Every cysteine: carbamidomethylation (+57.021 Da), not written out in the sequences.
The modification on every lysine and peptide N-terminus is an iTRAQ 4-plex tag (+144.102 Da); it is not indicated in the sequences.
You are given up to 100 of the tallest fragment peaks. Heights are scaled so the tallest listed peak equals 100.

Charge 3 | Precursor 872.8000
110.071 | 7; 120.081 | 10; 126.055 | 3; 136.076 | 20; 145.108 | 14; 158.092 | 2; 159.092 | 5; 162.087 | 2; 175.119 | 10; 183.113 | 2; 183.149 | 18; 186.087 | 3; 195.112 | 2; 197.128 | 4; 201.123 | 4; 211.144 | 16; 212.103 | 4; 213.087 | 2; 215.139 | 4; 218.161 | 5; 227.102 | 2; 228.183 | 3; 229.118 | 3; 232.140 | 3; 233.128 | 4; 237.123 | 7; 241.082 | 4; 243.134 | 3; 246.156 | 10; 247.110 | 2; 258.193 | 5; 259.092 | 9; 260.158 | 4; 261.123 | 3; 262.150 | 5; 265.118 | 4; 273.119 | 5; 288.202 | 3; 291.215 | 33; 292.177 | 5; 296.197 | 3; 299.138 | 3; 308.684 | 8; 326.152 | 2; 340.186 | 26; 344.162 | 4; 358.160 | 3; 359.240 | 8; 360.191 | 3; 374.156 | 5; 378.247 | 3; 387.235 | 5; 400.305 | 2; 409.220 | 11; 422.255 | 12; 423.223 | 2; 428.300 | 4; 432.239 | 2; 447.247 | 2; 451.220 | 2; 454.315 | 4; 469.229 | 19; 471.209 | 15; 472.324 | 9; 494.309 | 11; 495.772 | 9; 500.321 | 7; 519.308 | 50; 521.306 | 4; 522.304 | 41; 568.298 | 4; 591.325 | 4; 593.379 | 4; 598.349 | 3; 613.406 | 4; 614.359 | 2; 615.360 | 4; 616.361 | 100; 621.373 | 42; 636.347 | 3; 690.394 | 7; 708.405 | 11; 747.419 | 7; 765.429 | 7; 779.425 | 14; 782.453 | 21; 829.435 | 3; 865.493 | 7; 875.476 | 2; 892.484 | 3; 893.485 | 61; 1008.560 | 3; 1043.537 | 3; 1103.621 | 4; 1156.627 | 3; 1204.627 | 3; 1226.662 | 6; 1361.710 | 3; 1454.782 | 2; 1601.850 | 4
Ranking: {"TYLVSGQPLEEVITYYPPMK": "high"}
Mods: only the fixed ones; Monoisotopic mass: 2615.3800 Da; Precursor error: -0.7 ppm; Matched intensity: 74%; Bond coverage: 16 of 19; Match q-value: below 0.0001; Protein: Prostaglandin E synthase 2 (Ptges2, Q8BWM0); Protein positions: 173-192; Taxon: Mus musculus; Residues the ladder does not order: P8-L9, T14-Y15
Peaks accounted for:
291.215 → y1+
422.255 → y2+
519.308 → y3+
260.158 → y3++
616.361 → y4+
308.684 → y4++
779.425 → y5+
1043.537 → y7+
1156.627 → y8+
246.156 → b1+
409.220 → b2+
522.304 → b3+
621.373 → b4+
708.405 → b5+
765.429 → b6+
893.485 → b7+
1103.621 → b9+
1361.710 → b11+
598.349 → y4-H2O+
690.394 → b5-H2O+
747.419 → b6-H2O+
875.476 → b7-H2O+
218.161 → a1+
494.309 → a3+
593.379 → a4+
865.493 → a7+
158.092 → internal GQ-CO
183.149 → internal PL-CO
186.087 → internal GQ
195.112 → internal PP
197.128 → internal IT-H2O
201.123 → internal EV-CO
211.144 → internal PL
215.139 → internal IT
229.118 → internal EV
233.128 → internal YP-CO
237.123 → internal TY-CO
241.082 → internal EE-H2O
243.134 → internal LE
247.110 → internal TY-H2O
259.092 → internal EE
261.123 → internal YP
265.118 → internal TY
273.119 → internal SGQ
326.152 → internal PPM
340.186 → internal PLE
358.160 → internal EEV
469.229 → internal PLEE
568.298 → internal PLEEV
136.076 → immonium Y
145.108 → whole tag

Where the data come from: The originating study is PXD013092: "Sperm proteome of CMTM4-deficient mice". Species: Mus musculus. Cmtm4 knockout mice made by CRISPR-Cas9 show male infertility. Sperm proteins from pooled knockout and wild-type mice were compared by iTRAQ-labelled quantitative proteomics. The digestion used trypsin. MS/MS acquired on Q Exactive.